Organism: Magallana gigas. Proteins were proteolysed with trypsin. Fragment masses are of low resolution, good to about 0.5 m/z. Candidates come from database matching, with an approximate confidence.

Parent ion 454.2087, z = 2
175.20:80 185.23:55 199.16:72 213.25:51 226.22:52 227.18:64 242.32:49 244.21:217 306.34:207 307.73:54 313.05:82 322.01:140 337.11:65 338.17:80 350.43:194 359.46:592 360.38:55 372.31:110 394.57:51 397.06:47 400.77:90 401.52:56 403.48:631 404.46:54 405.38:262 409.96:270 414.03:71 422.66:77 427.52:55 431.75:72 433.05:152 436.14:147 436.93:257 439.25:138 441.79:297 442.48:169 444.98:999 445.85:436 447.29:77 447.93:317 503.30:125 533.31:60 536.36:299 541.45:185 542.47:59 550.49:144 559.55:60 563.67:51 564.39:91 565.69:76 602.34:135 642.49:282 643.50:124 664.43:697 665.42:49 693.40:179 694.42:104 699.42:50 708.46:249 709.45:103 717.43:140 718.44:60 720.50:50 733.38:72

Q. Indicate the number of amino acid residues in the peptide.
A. 7 residues.

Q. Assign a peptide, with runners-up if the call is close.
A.
1. DQQMVMR - 0.99

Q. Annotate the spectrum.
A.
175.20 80 y1+
185.23 55 ?
199.16 72 ?
213.25 51 ?
226.22 52 b2-H2O+
227.18 64 b2-NH3+
242.32 49 ?
244.21 217 b2+
306.34 207 y2+
307.73 54 ?
313.05 82 ?
322.01 140 ?
337.11 65 ?
338.17 80 ?
350.43 194 ?
359.46 592 ?
360.38 55 ?
372.31 110 b3+
394.57 51 ?
397.06 47 ?
400.77 90 ?
401.52 56 ?
403.48 631 ?
404.46 54 ?
405.38 262 y3+
409.96 270 ?
414.03 71 ?
422.66 77 ?
427.52 55 ?
431.75 72 ?
433.05 152 ?
436.14 147 ?
436.93 257 ?
439.25 138 ?
441.79 297 ?
442.48 169 ?
444.98 999 p-H2O++
445.85 436 ?
447.29 77 ?
447.93 317 ?
503.30 125 b4+
533.31 60 ?
536.36 299 y4+
541.45 185 ?
542.47 59 ?
550.49 144 ?
559.55 60 ?
563.67 51 ?
564.39 91 ?
565.69 76 ?
602.34 135 b5+
642.49 282 ?
643.50 124 ?
664.43 697 y5+
665.42 49 y5+ isotope
693.40 179 ?
694.42 104 ?
699.42 50 ?
708.46 249 ?
709.45 103 ?
717.43 140 ?
718.44 60 ?
720.50 50 ?
733.38 72 b6+